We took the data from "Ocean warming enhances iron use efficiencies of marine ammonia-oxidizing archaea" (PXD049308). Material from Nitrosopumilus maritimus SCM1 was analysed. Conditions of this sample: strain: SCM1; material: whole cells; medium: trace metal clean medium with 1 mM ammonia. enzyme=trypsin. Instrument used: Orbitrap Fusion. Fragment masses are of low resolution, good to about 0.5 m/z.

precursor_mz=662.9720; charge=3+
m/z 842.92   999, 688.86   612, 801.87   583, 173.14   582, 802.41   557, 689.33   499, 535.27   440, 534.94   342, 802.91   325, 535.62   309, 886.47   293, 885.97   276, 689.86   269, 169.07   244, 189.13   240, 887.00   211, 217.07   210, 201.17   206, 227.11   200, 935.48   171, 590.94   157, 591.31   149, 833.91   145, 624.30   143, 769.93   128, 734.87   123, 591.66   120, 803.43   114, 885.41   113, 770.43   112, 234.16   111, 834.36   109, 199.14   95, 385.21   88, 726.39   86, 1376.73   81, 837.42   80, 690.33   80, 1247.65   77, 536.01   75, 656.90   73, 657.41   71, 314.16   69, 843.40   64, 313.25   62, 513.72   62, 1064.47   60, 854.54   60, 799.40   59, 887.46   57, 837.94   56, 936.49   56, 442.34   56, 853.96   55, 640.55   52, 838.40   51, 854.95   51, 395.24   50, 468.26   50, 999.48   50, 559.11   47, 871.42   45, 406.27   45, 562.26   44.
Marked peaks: 189.13 (a2), 199.14 (b2-H2O), 217.07 (b2), 314.16 (b3), 385.21 (b4), 468.26 (y8(2+)), 535.27 (y14(3+)), 590.94 (y16(3+)), 640.55 (y11(2+)), 688.86 (y12(2+)), 801.87 (y14(2+)), 837.42 (y15(2+)), 885.97 (y16(2+)), 935.48 (y8), 936.49 (y8 iso1), 1064.47 (y9), 1376.73 (y12)
Assignment: SEPAPEPSKEPQM(ox)SEAEK - probable
Mods: oxidation on M13 | Chemical formula: C82H131N21O34S | Theoretical neutral mass: 1985.8888 Da | Mass error: +2.7 ppm | Matched intensity: 30% | Cleavages seen: 7 of 17 | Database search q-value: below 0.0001 | Taxon: Nitrosopumilus maritimus | Observed mass: 1985.894 Da